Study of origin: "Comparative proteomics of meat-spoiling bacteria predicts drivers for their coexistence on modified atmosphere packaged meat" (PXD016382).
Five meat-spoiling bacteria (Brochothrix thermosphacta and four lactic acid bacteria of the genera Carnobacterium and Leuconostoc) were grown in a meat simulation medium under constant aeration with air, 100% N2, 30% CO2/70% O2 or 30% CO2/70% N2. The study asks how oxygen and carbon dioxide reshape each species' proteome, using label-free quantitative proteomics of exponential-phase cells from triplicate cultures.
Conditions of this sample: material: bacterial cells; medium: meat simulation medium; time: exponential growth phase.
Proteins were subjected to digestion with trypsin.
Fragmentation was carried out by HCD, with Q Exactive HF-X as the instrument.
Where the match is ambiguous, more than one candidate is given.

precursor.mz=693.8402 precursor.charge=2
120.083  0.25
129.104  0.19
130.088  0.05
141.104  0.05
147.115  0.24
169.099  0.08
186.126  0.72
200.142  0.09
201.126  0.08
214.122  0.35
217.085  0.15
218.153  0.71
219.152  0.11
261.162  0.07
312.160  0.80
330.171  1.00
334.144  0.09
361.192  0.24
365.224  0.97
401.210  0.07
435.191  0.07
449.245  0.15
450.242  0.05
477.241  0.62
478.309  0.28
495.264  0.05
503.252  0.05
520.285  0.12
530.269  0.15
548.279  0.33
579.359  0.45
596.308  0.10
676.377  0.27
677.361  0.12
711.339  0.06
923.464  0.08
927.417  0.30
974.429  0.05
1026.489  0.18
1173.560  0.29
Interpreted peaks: 120.083: Imm-F | 129.104: y1-H2O | 130.088: y1-NH3 | 147.115: y1 | 186.126: a2 | 214.122: b2 | 361.192: b3 | 495.264: y4 | 530.269: b5-NH3 | 596.308: y5 | 711.339: y6 | 927.417: y8 | 1026.489: y9 | 1173.560: y10
Likeliest peptide: NVFVSEDTGYQK
Confidence: 99%
Not ruled out: n/a
Modified residues: none
Monoisotopic mass: 1385.6463 Da
Cleavages seen: 7 of 11
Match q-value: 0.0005
Taxon: Brochothrix thermosphacta
Measured neutral mass: 1385.666 Da
Residues the ladder does not order: N1-V2, S5-E6, G9-Q11